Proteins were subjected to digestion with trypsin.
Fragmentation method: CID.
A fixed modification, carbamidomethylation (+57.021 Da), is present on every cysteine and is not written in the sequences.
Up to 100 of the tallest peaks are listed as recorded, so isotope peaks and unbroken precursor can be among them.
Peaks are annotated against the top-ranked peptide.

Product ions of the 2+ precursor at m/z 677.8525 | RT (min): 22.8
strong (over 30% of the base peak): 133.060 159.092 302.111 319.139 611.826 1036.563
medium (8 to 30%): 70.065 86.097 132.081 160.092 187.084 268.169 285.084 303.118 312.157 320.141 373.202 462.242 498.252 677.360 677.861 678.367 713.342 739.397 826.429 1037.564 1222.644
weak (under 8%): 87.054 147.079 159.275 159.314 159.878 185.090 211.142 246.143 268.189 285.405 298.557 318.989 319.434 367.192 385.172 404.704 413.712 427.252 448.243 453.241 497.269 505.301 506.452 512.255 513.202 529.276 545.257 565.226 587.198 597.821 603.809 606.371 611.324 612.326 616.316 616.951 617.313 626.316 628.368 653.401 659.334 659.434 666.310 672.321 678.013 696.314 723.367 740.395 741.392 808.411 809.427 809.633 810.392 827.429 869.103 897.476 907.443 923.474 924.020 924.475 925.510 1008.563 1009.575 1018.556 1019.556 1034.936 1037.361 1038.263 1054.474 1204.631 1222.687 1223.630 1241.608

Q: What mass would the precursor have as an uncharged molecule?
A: 1353.690 Da, found by subtracting 1.00728 from the m/z and multiplying the difference by 2.

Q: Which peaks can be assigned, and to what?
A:
y(1): 133.060
y(2): 319.139
y(4): 529.276
y(5): 616.316
y(11): 1241.608
b(2): 211.142
b(5): 498.252
b(7): 739.397
b(8): 826.429
b(9): 923.474
b(10): 1036.563
b(11): 1222.644
y(2)-NH3: 302.111
y(4)-NH3: 512.255
b(8)-H2O: 808.411
b(10)-H2O: 1018.556
b(11)-H2O: 1204.631
a(10): 1008.563
internal SP: 185.090
internal PASE: 385.172
internal PASELQ: 626.316
immonium P: 70.065
immonium L/I: 86.097
immonium N: 87.054
immonium W: 159.092
y(2) M+1: 320.141
y(5) M+1: 617.313
b(7) M+1: 740.395
b(7) M+2: 741.392
b(8) M+1: 827.429
b(9) M+1: 924.475
a(10) M+1: 1009.575
b(10) M+1: 1037.564

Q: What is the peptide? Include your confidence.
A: IPASELQSPIWN
Probability correct: 0.98
Other contenders: none in contention

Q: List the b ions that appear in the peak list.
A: b2, b5, b7, b8, b9, b10 and b11.

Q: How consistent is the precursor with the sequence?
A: Referenced to the computed m/z of 677.8537, the error is -1.8 ppm.

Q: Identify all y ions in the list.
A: y1, y2, y4, y5 and y11.

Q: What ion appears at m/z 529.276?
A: mz=529.276; ion=y(4); description=the last 4 residues (PIWN), charge 1+